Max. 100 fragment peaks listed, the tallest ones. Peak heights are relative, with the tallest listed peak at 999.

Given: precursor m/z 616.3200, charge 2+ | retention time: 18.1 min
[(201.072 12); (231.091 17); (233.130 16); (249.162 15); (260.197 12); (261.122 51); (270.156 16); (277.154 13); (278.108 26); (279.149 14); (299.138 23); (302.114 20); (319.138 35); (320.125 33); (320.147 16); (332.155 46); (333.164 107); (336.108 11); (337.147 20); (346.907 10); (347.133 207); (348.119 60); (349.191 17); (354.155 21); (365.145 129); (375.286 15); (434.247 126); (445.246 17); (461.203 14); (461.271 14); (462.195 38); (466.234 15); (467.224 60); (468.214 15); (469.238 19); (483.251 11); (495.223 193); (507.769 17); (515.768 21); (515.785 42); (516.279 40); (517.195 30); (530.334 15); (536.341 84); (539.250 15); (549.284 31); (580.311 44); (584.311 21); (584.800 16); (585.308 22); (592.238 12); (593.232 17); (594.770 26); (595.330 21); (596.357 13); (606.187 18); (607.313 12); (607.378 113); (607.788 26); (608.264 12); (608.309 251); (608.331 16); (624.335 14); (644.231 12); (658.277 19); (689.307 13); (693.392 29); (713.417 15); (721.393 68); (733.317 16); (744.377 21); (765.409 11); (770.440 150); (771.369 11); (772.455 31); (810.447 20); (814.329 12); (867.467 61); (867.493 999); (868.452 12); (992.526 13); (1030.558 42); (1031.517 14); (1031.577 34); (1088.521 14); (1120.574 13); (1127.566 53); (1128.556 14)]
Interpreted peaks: 867.493 = y7; 608.309 = int PYAYI; 347.133 = b3-H2O; 495.223 = int YPYA; 770.440 = y6; 365.145 = b3; 434.247 = y7++; 607.378 = y5; 536.341 = y4; 721.393 = int PYAYIL; 348.119 = b3-NH3; 261.122 = int YP; 515.785 = y8++; 1030.558 = y8; 462.195 = b4; 337.147 = a3; 461.271 = int AYIL; 277.154 = int YI; 607.313 = precursor-H2O++; 260.197 = y2
Proposed peptide: NSYPYAYILK
Conf.: 99%
Lower-ranked matches: -
Modifications: none | Calculated mass: 1230.6285 Da | Precursor error: -2.5 ppm | Intensity explained: 64% | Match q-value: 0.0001 | Species: Saccharomyces cerevisiae

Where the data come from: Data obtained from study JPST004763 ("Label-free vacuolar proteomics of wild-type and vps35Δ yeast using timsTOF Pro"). The biological material was derived from Saccharomyces cerevisiae. Experimental condition: strain: BY4741; material: isolated vacuoles; genotype: vps35 deletion; time: stationary phase. Protease for the digest: trypsin. The mass spectrometer was timsTOF Pro.